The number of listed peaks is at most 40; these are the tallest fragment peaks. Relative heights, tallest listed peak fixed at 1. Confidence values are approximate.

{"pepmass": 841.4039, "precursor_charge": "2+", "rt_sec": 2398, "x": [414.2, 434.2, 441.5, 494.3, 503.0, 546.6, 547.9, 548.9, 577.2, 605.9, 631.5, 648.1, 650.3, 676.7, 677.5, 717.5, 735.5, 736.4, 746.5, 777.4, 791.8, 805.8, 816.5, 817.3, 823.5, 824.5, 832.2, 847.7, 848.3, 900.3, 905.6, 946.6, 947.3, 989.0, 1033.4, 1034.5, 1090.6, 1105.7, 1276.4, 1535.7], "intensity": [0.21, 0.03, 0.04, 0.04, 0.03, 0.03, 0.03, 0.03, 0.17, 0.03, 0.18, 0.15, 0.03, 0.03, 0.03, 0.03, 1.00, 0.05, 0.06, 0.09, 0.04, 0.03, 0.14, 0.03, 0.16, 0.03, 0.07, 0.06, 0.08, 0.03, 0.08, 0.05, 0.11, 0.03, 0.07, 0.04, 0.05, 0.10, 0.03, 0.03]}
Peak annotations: y4 494.3; y7 735.5; y9 905.6; y11 1105.7; b4 414.2; b5 577.2; b6 648.1; b7 777.4; b8 848.3; b9 947.3; b15 1535.7; y7-H2O 717.5; y8-H2O 816.5; b6-NH3 631.5; y7 isotope 736.4; y8-H2O isotope 817.3
Candidates, best first:
#1 C(pyrocam)VNGYAEAVPGSPLHK (moderate)

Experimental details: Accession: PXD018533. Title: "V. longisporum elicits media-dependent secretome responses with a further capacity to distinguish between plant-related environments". The analysed material came from Verticillium longisporum. Sample details: strain: Vl43; material: culture supernatant (exoproteome); medium: simulated xylem medium; time: 4 days in test medium after 4 days pre-culture. Protein digestion was performed with trypsin. Fragmentation: CID; instrument: LTQ Orbitrap Velos. Fragments were measured at unit resolution, so match them within 0.5 m/z.